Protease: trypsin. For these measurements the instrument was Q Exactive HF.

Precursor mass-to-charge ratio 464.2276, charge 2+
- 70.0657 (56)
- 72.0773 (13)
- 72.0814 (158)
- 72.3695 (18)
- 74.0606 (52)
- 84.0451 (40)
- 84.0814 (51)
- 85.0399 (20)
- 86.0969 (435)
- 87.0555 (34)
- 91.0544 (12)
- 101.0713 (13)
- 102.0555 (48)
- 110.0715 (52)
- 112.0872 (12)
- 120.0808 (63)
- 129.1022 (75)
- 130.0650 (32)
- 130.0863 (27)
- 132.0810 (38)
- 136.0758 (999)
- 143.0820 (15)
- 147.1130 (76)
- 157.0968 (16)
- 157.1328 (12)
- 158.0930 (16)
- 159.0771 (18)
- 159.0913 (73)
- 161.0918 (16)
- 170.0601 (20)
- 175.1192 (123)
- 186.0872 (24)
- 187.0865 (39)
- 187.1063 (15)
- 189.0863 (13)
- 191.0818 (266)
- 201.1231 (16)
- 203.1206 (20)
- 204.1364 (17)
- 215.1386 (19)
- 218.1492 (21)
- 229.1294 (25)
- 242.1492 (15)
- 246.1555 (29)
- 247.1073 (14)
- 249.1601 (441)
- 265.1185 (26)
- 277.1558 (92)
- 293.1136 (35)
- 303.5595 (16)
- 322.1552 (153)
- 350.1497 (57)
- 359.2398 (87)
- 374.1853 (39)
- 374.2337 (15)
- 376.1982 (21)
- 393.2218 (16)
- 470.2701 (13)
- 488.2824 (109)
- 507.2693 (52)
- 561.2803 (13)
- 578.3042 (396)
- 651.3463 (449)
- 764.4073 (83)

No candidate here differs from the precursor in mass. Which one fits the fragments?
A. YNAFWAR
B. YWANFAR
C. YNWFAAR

Answer: B

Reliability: secure
Peak identities: 87.0555 [Imm-N]; 112.0872 [Imm-R-NH3]; 120.0808 [Imm-F]; 136.0758 [Imm-Y]; 158.0930 [y1-NH3]; 159.0913 [Imm-W]; 175.1192 [y1]; 229.1294 [y2-NH3]; 246.1555 [y2]; 322.1552 [a2]; 350.1497 [b2]; 374.1853 [y6-NH3^2]; 376.1982 [y3-NH3]; 393.2218 [y3]; 507.2693 [y4]; 561.2803 [y5-NH3]; 578.3042 [y5]